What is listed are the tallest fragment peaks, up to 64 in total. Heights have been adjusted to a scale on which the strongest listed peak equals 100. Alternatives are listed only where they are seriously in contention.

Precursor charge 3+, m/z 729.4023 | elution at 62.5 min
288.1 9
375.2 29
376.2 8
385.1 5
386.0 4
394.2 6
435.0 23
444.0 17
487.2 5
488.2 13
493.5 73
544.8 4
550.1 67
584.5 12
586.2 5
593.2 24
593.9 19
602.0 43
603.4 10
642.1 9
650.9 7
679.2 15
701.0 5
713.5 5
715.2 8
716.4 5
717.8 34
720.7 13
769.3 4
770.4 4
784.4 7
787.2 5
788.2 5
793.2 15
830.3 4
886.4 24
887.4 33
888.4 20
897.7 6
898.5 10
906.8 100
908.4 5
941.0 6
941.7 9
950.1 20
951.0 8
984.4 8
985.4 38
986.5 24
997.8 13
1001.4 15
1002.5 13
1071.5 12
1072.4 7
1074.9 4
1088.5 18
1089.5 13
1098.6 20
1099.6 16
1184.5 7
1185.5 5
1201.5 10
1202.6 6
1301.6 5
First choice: [TMT6plex]-GVAENSVVISNGDINLSLR
How sure: very high
Could also be: none close
Modified residues: a TMT 6/10/11-plex tag on the N-terminus; Chemical formula: C90[13C]4H161N26[15N]O32; Explained intensity: 71%; Species: Homo sapiens; Observed mass: 2185.185 Da
Interpreted peaks:
288.1 9 y2
375.2 29 y3
376.2 8 y3 13C
385.1 5 n/a
386.0 4 n/a
394.2 6 n/a
435.0 23 n/a
444.0 17 n/a
487.2 5 n/a
488.2 13 y4
493.5 73 b8++
544.8 4 y10++
550.1 67 b9++
584.5 12 b10-H2O++
586.2 5 b4
593.2 24 b10++
593.9 19 n/a
602.0 43 n/a
603.4 10 n/a
642.1 9 n/a
650.9 7 y12++
679.2 15 b12++
701.0 5 n/a
713.5 5 n/a
715.2 8 y6
716.4 5 n/a
717.8 34 n/a
720.7 13 n/a
769.3 4 b6-H2O
770.4 4 b6-NH3
784.4 7 n/a
787.2 5 b6
788.2 5 n/a
793.2 15 b14++
830.3 4 y7
886.4 24 b7
887.4 33 y8
888.4 20 y8 13C
897.7 6 n/a
898.5 10 n/a
906.8 100 b16++
908.4 5 n/a
941.0 6 b17-H2O++
941.7 9 n/a
950.1 20 b17++
951.0 8 n/a
984.4 8 y9-NH3
985.4 38 b8
986.5 24 b8 13C
997.8 13 n/a
1001.4 15 y9
1002.5 13 n/a
1071.5 12 y10-NH3
1072.4 7 y10-NH3 13C
1074.9 4 n/a
1088.5 18 y10
1089.5 13 y10 13C
1098.6 20 b9
1099.6 16 b9 13C
1184.5 7 y11-NH3
1185.5 5 n/a
1201.5 10 y11
1202.6 6 y11 13C
1301.6 5 n/a

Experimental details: organism=Homo sapiens. Sample details: material: nuclear lysate; extract: streptavidin enrichment of biotin-tagged chromatin proteins. The protease used was trypsin. MS2 spectra: CID, acquired on LTQ Orbitrap. Fragment masses are of low resolution, good to about 0.5 m/z.